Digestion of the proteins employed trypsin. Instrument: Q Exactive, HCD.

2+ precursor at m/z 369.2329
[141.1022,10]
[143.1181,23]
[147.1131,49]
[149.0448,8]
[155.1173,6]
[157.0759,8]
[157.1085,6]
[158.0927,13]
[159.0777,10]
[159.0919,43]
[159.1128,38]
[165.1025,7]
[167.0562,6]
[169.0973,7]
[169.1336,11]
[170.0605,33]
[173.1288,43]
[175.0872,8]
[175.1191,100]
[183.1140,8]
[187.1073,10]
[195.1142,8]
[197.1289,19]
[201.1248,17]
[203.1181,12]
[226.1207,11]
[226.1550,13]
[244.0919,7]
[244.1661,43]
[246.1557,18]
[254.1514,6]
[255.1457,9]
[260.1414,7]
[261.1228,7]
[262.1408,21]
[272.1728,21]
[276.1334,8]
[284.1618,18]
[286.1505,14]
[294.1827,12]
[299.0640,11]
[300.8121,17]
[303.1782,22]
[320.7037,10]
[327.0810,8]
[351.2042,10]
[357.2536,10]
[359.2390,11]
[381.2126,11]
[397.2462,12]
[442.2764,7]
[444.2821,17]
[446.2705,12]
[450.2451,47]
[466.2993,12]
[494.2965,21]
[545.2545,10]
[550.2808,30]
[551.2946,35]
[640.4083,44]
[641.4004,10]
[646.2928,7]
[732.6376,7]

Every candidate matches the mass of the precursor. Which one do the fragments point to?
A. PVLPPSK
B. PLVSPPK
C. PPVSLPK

Answer: C
b and y ion matches: 4 for A, 6 for B and 10 for C.

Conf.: confident
Peak labels: 147.1131 = y1, 244.1661 = y2, 357.2536 = y3, 444.2821 = y4, 640.4083 = y6, 320.7037 = y6^2, 195.1142 = b2, 294.1827 = b3, 381.2126 = b4, 494.2965 = b5, 226.1550 = y2-H2O, 284.1618 = internal PVS, 397.2462 = internal PVSL